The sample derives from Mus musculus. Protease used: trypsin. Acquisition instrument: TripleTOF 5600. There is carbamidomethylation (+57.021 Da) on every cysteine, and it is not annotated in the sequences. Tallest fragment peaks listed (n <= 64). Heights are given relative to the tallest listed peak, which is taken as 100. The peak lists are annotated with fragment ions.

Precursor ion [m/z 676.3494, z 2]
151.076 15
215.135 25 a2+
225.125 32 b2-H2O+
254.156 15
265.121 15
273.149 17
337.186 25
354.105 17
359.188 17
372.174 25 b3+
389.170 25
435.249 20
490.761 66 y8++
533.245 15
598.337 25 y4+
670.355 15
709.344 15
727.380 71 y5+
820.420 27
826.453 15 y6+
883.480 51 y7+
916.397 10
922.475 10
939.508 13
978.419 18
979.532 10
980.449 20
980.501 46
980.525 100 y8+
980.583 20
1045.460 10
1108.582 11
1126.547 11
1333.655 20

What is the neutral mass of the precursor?
1350.684 Da, the result of (m/z minus 1.00728) times 2.

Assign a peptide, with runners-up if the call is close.
ELEPGVEYFIR
Certainty: 0.99

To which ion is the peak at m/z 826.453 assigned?
The ion y6+ gives the peak at m/z 826.453; it corresponds to the last 6 residues (VEYFIR), charge 1+.

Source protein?
Tenascin (Tnc, Q80YX1), residues 681 to 691.

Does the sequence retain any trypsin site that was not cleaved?
No.

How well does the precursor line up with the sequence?
The calculated m/z is 676.3483, so the error is +1.7 ppm.